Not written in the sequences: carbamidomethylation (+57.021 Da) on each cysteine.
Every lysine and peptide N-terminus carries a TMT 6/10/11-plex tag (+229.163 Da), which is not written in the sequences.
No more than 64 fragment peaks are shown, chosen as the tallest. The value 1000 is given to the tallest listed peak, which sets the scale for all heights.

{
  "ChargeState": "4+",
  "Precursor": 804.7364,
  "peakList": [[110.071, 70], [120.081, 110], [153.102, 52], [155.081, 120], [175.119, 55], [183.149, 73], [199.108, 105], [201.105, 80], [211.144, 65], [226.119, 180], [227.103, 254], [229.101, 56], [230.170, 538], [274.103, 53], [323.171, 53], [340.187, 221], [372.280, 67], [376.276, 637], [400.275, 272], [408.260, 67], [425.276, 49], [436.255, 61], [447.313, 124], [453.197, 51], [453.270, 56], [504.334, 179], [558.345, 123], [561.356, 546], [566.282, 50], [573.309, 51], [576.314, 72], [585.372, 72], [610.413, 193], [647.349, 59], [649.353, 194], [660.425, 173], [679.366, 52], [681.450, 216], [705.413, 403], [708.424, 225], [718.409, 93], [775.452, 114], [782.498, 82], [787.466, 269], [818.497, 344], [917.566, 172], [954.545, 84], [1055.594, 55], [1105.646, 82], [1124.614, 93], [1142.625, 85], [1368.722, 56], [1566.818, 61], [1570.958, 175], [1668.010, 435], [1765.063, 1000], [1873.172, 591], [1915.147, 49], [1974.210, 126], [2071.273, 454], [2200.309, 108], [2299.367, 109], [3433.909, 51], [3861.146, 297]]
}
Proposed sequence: GISAFLVPMPTPGLTLGKKEDK (fairly high, 90%)
Molecular formula: C137[13C]16H255N29[15N]4O38S | Calculated mass: 3214.9175 Da | Precursor mass error: -0.3 ppm | Matched intensity: 36% | Backbone bonds with an ion: 9 of 21 | Protein's organism: Homo sapiens | Order taken from the database: G1-I2, S3-A4, P8-M9, P12-D21
Ion assignments: y1 376.276; y11 1873.172; cleaved tag 230.170; y13 2071.273; b5 705.413; b6 818.497; b2 400.275; b7 917.566; y12 1974.210; b4 558.345; Imm-F 120.081; y15 2299.367; a2 372.280

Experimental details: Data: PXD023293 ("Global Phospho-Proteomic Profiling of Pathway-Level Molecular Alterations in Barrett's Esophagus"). Sample species: Homo sapiens. Experimental condition: material: esophageal biopsy; multiplexed: Barrett's esophagus, paired adjacent normal and non-Barrett's control biopsies. The proteins had been digested by trypsin. Instrument | Q Exactive HF-X. Where isotope peaks gave a fragment's charge, it was converted to its singly charged m/z.